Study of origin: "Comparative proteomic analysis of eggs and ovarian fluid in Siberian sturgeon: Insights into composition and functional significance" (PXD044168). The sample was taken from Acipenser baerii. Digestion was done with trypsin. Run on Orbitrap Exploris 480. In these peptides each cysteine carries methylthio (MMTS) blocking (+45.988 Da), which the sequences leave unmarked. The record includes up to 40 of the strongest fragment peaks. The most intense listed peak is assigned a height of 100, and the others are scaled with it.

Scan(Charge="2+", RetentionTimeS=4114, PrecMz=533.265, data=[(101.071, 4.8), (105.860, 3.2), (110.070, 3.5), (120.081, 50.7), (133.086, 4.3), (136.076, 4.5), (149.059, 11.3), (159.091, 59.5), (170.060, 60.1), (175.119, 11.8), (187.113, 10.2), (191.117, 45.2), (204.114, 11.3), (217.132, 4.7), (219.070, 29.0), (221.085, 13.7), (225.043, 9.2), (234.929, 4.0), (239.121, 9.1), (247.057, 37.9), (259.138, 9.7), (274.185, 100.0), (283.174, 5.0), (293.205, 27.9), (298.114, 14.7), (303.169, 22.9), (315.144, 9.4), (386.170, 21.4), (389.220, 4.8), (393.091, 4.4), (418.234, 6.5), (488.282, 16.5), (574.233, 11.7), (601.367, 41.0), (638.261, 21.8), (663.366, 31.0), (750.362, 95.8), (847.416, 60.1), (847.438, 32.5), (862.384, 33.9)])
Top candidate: AFPCIVDVR (confidence 0.99)
Mods: only the fixed ones | Calculated monoisotopic mass: 1064.5147 Da | Share of listed intensity explained: 49% | Bonds covered: 6 of 8 | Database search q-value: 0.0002 | From protein: Hydroxysteroid dehydrogenase-like protein 2 (hsdl2, A0AAD8LVH7) | Residues: 68-76 | Observed mass: 1064.515 Da
Labelled peaks: y2 274.185 | y6 750.362 | y7 847.416 | Imm-F 120.081 | a2 191.117 | y5 601.367 | PC internal 247.057 | y4 488.282 | y1 175.119 | PCIVD internal 574.233